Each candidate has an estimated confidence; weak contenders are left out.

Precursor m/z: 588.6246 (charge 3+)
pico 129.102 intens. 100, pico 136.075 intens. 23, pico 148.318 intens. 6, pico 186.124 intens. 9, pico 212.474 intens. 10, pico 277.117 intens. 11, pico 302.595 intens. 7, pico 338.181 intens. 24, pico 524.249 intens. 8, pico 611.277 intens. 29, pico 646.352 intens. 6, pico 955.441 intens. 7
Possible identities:
- AGKFELYTDKSGEYR (0.90)
Modified residues: none | Elemental formula: C79H118N20O26 | Calculated mass: 1762.8526 Da | Precursor mass error: -0.4 ppm | Backbone bonds with an ion: 5 of 14 | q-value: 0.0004 | Source protein: UPF0339 protein (F6W70_13280, A0A4Y4BAU2)
Annotation: {"y5": 611.277, "y2": 338.181, "Imm-Y": 136.075, "int. FE": 277.117, "int. GK": 186.124, "y4": 524.249, "y8": 955.441, "b6": 646.352}

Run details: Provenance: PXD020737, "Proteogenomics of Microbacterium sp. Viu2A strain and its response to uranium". The sample material stems from Microbacterium sp. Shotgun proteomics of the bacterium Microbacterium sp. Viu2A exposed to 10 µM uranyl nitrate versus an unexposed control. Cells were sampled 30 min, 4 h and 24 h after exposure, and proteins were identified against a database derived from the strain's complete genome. Conditions of this sample: strain: Viu2A. Proteins were subjected to digestion with trypsin. Analysis was carried out on Q Exactive HF.